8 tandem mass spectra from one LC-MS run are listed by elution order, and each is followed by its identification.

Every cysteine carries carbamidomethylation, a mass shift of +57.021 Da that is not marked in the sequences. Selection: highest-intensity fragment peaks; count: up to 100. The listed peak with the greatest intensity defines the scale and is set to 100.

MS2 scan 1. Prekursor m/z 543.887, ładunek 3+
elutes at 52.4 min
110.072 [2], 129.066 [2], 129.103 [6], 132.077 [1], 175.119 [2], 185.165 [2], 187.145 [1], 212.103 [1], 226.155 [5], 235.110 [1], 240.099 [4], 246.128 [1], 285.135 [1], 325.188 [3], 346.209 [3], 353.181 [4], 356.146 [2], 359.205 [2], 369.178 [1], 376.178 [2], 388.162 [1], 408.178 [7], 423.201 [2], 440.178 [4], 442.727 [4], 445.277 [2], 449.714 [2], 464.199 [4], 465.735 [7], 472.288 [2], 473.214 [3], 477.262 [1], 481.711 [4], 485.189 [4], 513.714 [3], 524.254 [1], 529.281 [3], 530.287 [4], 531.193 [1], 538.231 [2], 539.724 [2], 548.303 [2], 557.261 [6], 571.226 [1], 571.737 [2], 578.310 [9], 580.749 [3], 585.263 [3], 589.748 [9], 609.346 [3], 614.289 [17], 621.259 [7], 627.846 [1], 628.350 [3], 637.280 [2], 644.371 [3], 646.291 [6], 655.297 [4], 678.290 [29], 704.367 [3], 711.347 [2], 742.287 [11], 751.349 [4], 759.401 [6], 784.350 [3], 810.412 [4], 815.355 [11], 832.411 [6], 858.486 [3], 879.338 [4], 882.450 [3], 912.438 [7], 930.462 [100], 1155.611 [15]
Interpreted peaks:
ion	m/z
y1	175.119
y3	423.201
y3(2+)	212.103
y4	538.231
y6	742.287
y7	879.338
y7(2+)	440.178
y8(2+)	513.714
y9(2+)	571.226
y11(2+)	678.290
b3	388.162
y3-64	359.205
y7-64(2+)	408.178
y8-64(2+)	481.711
y11-64(2+)	646.291
b8-18(2+)	464.199
immonium H	110.072
Leading candidate: NCLTDFHGM[Oxidation]DM[Oxidation]TR [99%]

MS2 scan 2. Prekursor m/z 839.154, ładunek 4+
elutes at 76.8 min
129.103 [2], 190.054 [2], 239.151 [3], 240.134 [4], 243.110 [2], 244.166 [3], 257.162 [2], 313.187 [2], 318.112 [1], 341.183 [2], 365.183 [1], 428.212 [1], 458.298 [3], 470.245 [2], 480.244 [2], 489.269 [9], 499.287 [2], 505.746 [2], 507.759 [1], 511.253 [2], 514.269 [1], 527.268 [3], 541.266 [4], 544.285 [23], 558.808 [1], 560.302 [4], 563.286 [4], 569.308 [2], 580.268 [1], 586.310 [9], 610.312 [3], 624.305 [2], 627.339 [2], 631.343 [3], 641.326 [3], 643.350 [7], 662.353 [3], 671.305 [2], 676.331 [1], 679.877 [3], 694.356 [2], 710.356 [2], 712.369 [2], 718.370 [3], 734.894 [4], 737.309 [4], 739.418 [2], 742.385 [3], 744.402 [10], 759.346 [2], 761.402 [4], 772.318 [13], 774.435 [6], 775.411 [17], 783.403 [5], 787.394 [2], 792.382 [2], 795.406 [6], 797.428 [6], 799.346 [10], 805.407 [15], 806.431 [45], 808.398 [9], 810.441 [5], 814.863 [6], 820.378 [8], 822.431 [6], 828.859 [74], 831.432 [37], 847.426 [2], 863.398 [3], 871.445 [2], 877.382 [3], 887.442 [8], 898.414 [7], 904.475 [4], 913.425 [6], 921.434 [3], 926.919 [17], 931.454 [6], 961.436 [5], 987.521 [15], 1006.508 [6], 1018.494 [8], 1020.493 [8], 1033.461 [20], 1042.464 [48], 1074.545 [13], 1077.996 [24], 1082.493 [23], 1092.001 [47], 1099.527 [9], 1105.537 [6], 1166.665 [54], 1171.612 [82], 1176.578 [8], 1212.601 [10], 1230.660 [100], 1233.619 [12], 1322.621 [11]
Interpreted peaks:
ion	m/z
y6	544.285
y7	643.350
y8	744.402
y9	831.432
y11	987.521
y12	1074.545
y13	1171.612
y13(2+)	586.310
y24(3+)	761.402
b7	671.305
b15(2+)	772.318
b16(2+)	828.859
b17(2+)	877.382
b18(2+)	926.919
b21(2+)	1042.464
b22(2+)	1092.001
y6-17	527.268
y14-17(2+)	627.339
y17-18(2+)	742.385
b19-18(2+)	961.436
b21-18(2+)	1033.461
int. SGVP	341.183
int. PVSSG	428.212
Leading candidate: KGSAPDDGDNDREDALPVSSGVPSGVSTVPTGGGR [85%]

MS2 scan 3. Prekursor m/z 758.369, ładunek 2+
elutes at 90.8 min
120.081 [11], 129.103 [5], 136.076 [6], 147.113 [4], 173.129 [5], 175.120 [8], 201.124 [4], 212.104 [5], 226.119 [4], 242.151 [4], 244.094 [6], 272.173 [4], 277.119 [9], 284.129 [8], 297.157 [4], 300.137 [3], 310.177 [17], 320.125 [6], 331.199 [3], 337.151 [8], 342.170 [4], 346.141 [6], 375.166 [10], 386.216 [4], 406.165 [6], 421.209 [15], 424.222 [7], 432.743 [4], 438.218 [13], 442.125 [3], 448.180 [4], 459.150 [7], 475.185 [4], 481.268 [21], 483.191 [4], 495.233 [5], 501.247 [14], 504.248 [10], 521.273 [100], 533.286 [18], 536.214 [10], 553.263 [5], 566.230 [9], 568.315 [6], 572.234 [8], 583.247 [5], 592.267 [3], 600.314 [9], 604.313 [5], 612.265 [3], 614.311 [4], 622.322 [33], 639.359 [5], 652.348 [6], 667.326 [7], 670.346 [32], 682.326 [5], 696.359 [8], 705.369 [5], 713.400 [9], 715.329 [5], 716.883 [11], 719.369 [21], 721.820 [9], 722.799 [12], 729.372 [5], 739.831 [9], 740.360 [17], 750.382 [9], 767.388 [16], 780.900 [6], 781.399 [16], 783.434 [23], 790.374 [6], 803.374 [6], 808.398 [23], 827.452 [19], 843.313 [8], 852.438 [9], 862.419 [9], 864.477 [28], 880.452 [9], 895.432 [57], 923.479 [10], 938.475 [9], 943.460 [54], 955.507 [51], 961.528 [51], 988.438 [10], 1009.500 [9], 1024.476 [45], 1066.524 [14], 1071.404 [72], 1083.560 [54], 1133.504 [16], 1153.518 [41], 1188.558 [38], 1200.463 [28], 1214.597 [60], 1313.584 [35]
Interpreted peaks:
ion	m/z
y1	175.120
y3	501.247
y4	600.314
y5	713.400
y6	827.452
y7	955.507
y8	1083.560
y9	1214.597
y7-17	938.475
y8-17	1066.524
b3-18	284.129
immonium Y	136.076
Leading candidate: DSVMQQNLVYYR [99%]

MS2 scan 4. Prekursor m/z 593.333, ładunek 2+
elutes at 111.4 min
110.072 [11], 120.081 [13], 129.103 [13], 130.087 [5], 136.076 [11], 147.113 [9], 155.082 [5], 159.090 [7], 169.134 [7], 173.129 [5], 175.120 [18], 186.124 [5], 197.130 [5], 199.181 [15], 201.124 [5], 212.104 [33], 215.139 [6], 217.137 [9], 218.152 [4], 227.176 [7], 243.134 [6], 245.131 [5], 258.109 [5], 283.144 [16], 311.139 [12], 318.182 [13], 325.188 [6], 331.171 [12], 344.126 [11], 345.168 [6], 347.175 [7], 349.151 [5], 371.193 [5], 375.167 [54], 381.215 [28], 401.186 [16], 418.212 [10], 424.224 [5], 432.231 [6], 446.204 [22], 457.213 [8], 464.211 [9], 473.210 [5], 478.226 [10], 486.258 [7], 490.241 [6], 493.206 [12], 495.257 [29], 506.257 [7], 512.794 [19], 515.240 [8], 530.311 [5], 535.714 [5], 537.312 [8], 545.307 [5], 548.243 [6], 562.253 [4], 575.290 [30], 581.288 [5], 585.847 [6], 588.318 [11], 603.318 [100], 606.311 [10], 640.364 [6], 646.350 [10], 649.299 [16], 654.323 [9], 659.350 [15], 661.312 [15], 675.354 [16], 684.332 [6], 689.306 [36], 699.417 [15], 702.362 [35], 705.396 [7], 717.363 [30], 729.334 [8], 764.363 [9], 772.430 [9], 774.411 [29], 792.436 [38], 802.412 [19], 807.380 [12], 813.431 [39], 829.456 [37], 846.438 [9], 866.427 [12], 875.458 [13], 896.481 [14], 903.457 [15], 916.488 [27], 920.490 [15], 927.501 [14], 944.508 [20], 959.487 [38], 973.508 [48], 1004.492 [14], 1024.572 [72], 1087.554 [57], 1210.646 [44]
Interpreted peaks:
ion	m/z
y1	147.113
y5	603.318
y8	959.487
b2	227.176
y1-18	129.103
y1-17	130.087
a2	199.181
Leading candidate: ILEQVPDMIK [90%]

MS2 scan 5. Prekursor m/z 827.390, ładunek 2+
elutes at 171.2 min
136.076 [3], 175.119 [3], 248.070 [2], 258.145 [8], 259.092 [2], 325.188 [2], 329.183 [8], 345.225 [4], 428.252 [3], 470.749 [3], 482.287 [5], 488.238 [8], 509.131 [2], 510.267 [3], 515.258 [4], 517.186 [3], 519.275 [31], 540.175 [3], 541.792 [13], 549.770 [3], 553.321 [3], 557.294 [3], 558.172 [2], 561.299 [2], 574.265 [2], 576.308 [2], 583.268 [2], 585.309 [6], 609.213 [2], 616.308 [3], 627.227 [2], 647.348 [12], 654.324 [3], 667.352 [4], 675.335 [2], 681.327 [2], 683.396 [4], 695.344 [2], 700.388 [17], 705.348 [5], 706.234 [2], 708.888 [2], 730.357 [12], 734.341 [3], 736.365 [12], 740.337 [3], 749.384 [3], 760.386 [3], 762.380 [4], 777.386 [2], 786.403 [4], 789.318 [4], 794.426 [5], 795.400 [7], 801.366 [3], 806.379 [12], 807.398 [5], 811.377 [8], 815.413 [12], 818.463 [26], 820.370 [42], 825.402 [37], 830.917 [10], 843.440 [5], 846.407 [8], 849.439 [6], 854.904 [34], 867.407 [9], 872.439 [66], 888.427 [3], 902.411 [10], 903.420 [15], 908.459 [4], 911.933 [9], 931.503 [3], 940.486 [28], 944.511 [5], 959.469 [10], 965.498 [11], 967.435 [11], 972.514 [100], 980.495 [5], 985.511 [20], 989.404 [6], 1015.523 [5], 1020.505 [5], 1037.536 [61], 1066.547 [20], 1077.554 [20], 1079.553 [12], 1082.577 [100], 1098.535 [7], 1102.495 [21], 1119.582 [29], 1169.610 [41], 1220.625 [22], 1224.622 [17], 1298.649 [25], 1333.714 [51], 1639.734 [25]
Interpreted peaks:
ion	m/z
y1	175.119
y6	576.308
y7	647.348
y8	762.380
y10	972.514
y11	1119.582
y12	1220.625
b2	248.070
y13-17(2+)	695.344
b4-18	517.186
Leading candidate: SCWTFPLDAGVSSAR [90%]

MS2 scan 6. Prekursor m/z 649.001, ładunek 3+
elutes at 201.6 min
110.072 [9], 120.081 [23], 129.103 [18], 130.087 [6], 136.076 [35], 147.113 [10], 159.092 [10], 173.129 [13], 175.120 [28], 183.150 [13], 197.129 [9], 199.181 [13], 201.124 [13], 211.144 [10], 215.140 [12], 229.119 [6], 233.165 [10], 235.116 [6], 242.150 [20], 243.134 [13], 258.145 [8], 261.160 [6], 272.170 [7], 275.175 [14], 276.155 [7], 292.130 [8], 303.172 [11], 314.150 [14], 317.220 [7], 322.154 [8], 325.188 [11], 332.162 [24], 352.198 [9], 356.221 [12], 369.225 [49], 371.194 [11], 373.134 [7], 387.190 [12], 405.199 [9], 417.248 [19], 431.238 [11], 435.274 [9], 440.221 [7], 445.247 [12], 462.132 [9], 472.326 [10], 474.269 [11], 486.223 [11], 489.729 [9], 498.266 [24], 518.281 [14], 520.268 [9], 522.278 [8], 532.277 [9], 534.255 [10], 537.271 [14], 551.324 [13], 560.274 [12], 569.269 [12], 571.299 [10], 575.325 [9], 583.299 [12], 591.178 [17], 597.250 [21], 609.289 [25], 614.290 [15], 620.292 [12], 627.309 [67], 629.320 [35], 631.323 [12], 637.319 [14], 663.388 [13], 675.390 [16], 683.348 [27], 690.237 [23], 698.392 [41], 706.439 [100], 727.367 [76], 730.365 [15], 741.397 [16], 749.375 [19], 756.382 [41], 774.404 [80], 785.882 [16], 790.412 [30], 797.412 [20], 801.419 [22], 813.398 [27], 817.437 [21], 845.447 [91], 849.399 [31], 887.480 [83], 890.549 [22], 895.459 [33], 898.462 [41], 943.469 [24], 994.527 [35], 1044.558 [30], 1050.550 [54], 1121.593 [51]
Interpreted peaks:
ion	m/z
y1	147.113
y2	276.155
y3	405.199
y4	518.281
y6	774.404
y7	887.480
y8	1050.550
y9	1121.593
b2	242.150
b3	371.194
b6	727.367
b8	895.459
y1-18	129.103
y1-17	130.087
y2-18	258.145
y3-18	387.190
y5-17	629.320
y6-18	756.382
b5-17	597.250
int. NLP	325.188
int. PAY	332.162
int. EEN	373.134
int. LPAY	445.247
int. EENL	486.223
immonium Y	136.076
Leading candidate: LQEENLPAYLQQLEEK [99%]

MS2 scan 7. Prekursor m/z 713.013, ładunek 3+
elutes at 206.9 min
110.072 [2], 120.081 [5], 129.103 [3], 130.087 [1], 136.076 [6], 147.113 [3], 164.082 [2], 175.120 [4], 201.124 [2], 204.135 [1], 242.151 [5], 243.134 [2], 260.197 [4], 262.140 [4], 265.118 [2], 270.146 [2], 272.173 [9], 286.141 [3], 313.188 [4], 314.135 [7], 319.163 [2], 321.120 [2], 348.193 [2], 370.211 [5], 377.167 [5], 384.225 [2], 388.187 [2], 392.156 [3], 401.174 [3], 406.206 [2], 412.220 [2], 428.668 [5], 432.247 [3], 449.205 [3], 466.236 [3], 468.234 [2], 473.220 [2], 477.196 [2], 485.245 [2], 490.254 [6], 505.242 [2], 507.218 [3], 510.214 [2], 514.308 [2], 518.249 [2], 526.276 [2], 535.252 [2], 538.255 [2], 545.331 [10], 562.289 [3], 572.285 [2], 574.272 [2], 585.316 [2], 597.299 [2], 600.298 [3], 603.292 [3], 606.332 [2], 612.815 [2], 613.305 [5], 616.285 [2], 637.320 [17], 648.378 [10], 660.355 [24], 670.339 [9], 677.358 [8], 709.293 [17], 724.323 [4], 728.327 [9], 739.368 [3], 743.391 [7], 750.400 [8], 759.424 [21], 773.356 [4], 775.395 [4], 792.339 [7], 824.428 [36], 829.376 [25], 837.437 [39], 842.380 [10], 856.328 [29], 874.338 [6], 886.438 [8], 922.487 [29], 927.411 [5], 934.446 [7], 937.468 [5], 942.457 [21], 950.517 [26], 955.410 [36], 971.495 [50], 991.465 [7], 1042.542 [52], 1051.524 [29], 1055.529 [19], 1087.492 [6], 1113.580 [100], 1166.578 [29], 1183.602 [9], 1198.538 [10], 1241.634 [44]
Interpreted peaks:
ion	m/z
y1	147.113
y2	260.197
y4	432.247
y5	545.331
y6	660.355
y7	759.424
y8	922.487
y9	1051.524
y9(2+)	526.276
b7	874.338
y1-18	129.103
y1-17	130.087
b6-18	709.293
b7-18	856.328
b7-18(2+)	428.668
b8-18	955.410
int. DLG	286.141
immonium H	110.072
immonium Y	136.076
Leading candidate: EAEPHYM[Oxidation]VLEYVDLGDLK [99%]

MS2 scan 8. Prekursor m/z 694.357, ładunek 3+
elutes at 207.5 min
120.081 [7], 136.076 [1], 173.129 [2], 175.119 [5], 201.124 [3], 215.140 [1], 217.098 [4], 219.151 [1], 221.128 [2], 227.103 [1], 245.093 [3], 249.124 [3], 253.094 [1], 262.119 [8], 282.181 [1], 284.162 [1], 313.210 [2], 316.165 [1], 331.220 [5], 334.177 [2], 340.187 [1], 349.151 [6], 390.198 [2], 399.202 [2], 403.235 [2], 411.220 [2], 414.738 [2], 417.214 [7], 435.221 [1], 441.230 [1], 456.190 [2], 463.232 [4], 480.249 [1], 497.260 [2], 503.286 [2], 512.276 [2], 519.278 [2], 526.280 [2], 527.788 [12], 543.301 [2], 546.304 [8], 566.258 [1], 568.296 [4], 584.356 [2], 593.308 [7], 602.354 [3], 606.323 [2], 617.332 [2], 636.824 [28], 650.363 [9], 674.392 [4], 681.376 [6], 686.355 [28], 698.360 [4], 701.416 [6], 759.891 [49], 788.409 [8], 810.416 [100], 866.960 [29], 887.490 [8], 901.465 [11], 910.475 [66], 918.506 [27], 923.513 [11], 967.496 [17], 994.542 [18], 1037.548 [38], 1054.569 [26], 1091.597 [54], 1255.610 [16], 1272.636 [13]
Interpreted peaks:
ion	m/z
y1	175.119
y2	331.220
y4	543.301
y7(2+)	414.738
y9	1054.569
y9(2+)	527.788
y10(2+)	593.308
y11	1272.636
y11(2+)	636.824
y12(2+)	686.355
y13(2+)	759.891
y14(2+)	810.416
y15(2+)	866.960
y16(2+)	910.475
y17(2+)	967.496
b2	262.119
b3	349.151
y2-18	313.210
y4-17	526.280
y6-17	698.360
y9-17	1037.548
y9-17(2+)	519.278
y11-17	1255.610
y16-18(2+)	901.465
b2-17	245.093
int. SL-28	173.129
int. SL	201.124
int. LT	215.140
int. TF-28	221.128
int. PE	227.103
int. TF	249.124
int. FVS-18	316.165
int. FVS	334.177
int. PEL	340.187
int. TFVS	435.221
int. PELTA	512.276
immonium F	120.081
Leading candidate: FNSLTFVSMPELTAPDRR [99%]

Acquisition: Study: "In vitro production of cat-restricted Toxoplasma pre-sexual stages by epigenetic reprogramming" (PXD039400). The study's record names Homo sapiens and Toxoplasma gondii RH. Conditions of this sample: strain: RH AP2XII-1 mAID / AP2XI-2 mAID; material: infected human foreskin fibroblast cells; genotype: AP2XII-1 and AP2XI-2 conditional double knockdown (auxin-inducible degron); treatment: indole-3-acetic acid (AP2 depletion); time: 48 h; medium: DMEM with 10% fetal bovine serum. The digesting enzyme was trypsin. The mass spectrometer used for acquisition was Q Exactive HF.